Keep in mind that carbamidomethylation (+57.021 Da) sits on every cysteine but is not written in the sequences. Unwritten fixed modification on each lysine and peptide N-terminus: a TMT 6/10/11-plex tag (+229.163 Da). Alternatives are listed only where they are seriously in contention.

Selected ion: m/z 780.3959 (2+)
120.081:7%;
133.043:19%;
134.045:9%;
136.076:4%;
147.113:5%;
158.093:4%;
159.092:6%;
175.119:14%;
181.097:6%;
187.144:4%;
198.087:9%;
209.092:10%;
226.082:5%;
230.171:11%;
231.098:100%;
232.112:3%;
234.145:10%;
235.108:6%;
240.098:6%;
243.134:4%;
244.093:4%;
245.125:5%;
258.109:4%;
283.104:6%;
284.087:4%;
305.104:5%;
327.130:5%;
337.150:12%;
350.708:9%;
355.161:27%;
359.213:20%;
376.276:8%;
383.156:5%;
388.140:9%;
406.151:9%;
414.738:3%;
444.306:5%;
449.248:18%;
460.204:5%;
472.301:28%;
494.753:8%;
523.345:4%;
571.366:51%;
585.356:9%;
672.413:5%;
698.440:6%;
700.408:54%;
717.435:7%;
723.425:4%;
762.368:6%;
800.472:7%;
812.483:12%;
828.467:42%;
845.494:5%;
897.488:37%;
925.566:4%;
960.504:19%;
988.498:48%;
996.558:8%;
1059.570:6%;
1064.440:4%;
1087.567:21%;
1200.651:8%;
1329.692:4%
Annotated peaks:
134.045 → y1 +D
231.098 → y2 +P
359.213 → b1 +E
472.301 → b2 +I
571.366 → b3 +V
700.408 → b4 +E
828.467 → b5 +Q
988.498 → b6 +C
1087.567 → b7 +V
1200.651 → b8 +L
1329.692 → b9 +E
444.306 → a2
672.413 → a4
800.472 → a5
960.504 → a6
1059.570 → a7
240.098 → int(EQ-H2O)
243.134 → int(LE)
258.109 → int(EQ)
133.043 → Imm-C(cam)
230.171 → whole tag
Proposed sequence: EIVEQCVLEPD, very strong, 99%
Mods: only the fixed ones | Molecular formula: C64[13C]4H111N14[15N]O24S | Calculated monoisotopic mass: 1558.7752 Da | Bond coverage: 10 of 10 | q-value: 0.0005 | Protein match: Cytosolic iron-sulfur assembly component 2A (CIAO2A, Q9H5X1) | Position in protein: 150-160 | Organism: Homo sapiens | Residues the ladder does not order: none

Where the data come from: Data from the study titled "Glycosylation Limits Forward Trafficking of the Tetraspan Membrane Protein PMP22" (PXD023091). The analysed material came from Homo sapiens. Sample details: strain: HEK293; material: cell lysate; treatment: anti-myc co-immunoprecipitation (PMP22 bait); extract: anti-myc immunoprecipitate; method: TMT 6-plex, MudPIT LC-MS/MS. Protease used: trypsin. Ion dissociation was performed by HCD.